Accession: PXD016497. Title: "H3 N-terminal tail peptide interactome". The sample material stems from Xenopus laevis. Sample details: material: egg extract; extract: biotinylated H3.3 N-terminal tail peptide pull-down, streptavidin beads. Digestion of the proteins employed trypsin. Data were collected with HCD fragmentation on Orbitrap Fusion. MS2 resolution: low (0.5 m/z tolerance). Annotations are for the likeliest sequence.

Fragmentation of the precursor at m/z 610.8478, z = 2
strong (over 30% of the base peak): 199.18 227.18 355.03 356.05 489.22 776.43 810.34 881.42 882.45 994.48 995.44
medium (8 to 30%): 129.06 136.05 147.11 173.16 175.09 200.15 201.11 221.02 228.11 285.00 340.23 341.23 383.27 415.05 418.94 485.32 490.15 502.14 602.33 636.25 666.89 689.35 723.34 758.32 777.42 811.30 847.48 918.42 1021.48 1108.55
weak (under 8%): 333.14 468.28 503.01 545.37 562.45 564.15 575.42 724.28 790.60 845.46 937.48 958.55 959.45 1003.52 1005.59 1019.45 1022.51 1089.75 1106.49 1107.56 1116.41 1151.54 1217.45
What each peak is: 129.06 y1-H2O, 147.11 y1, 199.18 a2, 227.18 b2, 340.23 b3, 383.27 a4, 489.22 y5, 490.15 y5 isotope, 545.37 y11-H2O²⁺, 636.25 y6, 723.34 y7, 810.34 y8, 811.30 y8 isotope, 881.42 y9, 994.48 y10, 995.44 y10 isotope, 1107.56 y11
Best hit: ILLASSFPSGTK
Reliability: 99%
Could also be: -
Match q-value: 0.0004; Order not shown by the fragments: P8-T11